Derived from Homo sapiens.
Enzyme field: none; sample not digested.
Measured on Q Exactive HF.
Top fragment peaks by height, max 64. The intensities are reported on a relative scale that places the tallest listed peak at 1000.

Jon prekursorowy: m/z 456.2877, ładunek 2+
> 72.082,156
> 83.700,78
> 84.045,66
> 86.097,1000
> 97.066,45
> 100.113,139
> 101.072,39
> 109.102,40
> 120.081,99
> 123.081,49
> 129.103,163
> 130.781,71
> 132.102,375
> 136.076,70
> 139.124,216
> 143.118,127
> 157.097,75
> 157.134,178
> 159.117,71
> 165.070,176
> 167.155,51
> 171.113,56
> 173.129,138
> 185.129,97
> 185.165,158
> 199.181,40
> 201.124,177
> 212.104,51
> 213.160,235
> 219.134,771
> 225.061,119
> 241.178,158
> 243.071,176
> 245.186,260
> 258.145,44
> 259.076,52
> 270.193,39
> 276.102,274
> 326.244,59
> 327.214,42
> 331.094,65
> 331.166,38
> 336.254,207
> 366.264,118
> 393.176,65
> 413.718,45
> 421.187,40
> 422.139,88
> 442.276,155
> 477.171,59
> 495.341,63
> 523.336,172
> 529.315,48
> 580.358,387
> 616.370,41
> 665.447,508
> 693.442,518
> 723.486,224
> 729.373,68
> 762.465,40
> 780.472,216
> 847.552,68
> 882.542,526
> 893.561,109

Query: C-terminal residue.
L/I (leucine or isoleucine).

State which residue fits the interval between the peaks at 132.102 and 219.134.
Observed difference: 87.032. Matching residue: serine (S). Residue mass: 87.032.

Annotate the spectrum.
132.102 (y1), 219.134 (y2), 327.214 (b3), 523.336 (b5), 580.358 (b6), 693.442 (b7), 780.472 (b8), 201.124 (y2-H2O), 762.465 (b8-H2O), 495.341 (a5), 665.447 (a7), 258.145 (int. GLS), 72.082 (imm V), 86.097 (imm L/I)

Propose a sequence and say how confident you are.
* GRLPVGLSL - 0.98

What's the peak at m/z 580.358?
Ion b6 is the peak at m/z 580.358: the first 6 residues (GRLPVG), charge 1+.